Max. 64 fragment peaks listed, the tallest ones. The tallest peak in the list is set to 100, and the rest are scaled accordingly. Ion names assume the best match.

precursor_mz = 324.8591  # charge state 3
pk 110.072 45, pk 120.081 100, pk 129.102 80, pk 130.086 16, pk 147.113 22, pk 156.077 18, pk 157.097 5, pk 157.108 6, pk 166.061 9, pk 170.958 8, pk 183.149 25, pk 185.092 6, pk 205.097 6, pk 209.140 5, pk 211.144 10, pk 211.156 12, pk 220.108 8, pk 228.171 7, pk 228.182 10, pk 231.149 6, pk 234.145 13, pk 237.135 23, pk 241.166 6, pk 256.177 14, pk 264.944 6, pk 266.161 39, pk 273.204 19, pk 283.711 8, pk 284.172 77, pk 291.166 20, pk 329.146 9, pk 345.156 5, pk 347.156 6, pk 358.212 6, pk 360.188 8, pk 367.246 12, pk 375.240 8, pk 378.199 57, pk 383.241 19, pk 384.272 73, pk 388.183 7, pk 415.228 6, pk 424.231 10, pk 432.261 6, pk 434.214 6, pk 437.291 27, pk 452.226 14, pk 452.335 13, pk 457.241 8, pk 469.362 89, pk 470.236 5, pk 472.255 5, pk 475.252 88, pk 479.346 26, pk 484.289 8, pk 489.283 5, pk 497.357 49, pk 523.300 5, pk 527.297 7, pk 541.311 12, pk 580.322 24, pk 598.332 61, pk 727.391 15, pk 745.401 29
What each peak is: 147.11 y1 +K; 284.17 y2 +H; 383.24 y3 +V; 484.29 y4 +T; 541.31 y5 +G; 598.33 y6 +G; 745.40 y7 +F; 228.17 b2 +KV; 375.24 b3 +F; 432.26 b4 +G; 489.28 b5 +G; 129.10 y1-H2O; 130.09 y1-NH3; 266.16 y2-H2O; 523.30 y5-H2O; 580.32 y6-H2O; 727.39 y7-H2O; 211.14 b2-NH3; 358.21 b3-NH3; 472.26 b5-NH3; 110.07 immonium H; 120.08 immonium F
Best match: KVFGGTVHK - 0.99
PTMs: none
Elemental formula: C45H73N13O11
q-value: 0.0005
Protein's organism: Homo sapiens
Measured neutral mass: 971.555 Da
Residues whose order the peaks leave open: K1-V2
Likely also present: RVKLPSGSK (3+, m/z 324.54): 234.15 y2; 256.18 b2; 291.17 y3; 378.20 y4; 384.27 b3; 475.25 y5; 497.36 b4

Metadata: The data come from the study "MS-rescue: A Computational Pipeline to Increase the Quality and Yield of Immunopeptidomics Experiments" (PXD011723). Organism of origin: Homo sapiens. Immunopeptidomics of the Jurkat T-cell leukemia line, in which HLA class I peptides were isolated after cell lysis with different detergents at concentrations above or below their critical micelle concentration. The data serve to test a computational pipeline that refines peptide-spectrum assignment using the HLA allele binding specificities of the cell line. Conditions of this sample: strain: Jurkat; material: cells; health: T-cell acute lymphoblastic leukemia; treatment: lysis with sodium deoxycholate; dose: 0.25% (w/v); extract: HLA class I immunoprecipitation (W6/32); fraction: pooled odd fractions. Peptides analyzed as is, no protease digest. Instrument | Orbitrap Fusion Lumos.